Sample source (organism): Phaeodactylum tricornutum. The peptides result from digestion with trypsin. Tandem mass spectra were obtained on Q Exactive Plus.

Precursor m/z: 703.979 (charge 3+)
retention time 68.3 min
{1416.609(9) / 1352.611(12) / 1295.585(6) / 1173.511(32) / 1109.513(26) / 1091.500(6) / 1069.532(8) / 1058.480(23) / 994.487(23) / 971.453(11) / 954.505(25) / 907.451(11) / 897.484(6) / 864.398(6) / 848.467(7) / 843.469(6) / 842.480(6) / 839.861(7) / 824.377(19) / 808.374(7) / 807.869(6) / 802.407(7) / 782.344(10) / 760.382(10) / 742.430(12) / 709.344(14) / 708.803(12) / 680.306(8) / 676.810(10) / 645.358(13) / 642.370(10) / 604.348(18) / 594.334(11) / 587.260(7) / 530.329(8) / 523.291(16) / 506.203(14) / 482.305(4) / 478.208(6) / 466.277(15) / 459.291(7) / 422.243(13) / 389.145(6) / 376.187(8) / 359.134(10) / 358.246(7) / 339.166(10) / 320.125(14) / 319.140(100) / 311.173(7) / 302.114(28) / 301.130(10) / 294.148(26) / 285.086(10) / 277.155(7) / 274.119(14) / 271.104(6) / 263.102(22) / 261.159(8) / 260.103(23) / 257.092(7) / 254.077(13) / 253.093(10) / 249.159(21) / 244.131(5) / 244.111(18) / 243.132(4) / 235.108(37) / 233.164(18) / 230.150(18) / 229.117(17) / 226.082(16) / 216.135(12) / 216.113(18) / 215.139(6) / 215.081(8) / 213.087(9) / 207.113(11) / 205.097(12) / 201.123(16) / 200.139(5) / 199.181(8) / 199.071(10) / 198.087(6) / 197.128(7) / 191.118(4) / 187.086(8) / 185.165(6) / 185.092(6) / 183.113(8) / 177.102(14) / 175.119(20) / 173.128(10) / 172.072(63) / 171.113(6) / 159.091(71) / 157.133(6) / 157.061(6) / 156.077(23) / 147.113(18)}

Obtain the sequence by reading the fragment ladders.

Precursor record: m/z 703.979 | charge 3+ | neutral mass 2108.915 Da.

y-ion ladder, read starting at the C-terminus, from H2O plus a proton (19.018):
y1 147.113: +128.095 = K
y2 294.148: +147.035 = M(+15.99)
y3 422.243: +128.095 = K
y4 523.291: +101.048 = T
y5 594.334: +71.043 = A
y7 824.377: +230.043 = maybe D + D
y8 971.453: +147.076 = F
y9 1058.480: +87.027 = S
y10 1173.511: +115.031 = D
y12 1416.609: +243.098 = maybe D + Q, or E + N, or G + W; order not shown
Gap from the last y ion to MH+: 693.31 = an unresolved gap

b ions: N-terminus first, starting mass one proton (1.007):
b2 172.072: +171.065 = maybe G + N; order not shown
b3 319.140: +147.068 = F

Joining the ladders at b 319.140 and y 1416.609: 375.18 = an unresolved gap

From these steps alone: [gap 171.065]F[gap 375.18][gap 243.098]DSF[gap 230.043]ATKM(+15.99)K.

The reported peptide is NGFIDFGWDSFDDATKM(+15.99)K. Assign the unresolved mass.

NG accounts for the 171.065 gap (calc. 171.064).
IDF accounts for the 375.18 gap (calc. 375.179).
GW accounts for the 243.098 gap (calc. 243.101).
DD accounts for the 230.043 gap (calc. 230.054).
The peptide's calculated mass is 2108.915 Da.

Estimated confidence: 99%
Peak annotations: y1 147.113 | y2 294.148 | y3 422.243 | y4 523.291 | y5 594.334 | y7 824.377 | y8 971.453 | y9 1058.480 | y10 1173.511 | y10(2+) 587.260 | y11(2+) 680.306 | y12 1416.609 | y12(2+) 708.803 | y13(2+) 782.344 | y14(2+) 839.861 | b2 172.072 | b3 319.140 | y2-CH4SO 230.150 | y3-CH4SO 358.246 | y4-CH4SO 459.291 | y5-CH4SO 530.329 | y6-CH4SO 645.358 | y7-CH4SO 760.382 | y8-CH4SO 907.451 | y9-CH4SO 994.487 | y10-CH4SO 1109.513 | y11-CH4SO 1295.585 | y12-CH4SO 1352.611 | y12-CH4SO(2+) 676.810 | b3-H2O 301.130 | b3-NH3 302.114 | int. DFG 320.125 | int. GWD 359.134 | int. FID 376.187 | int. WDS 389.145 | int. DFGW 506.203 | Imm-W 159.091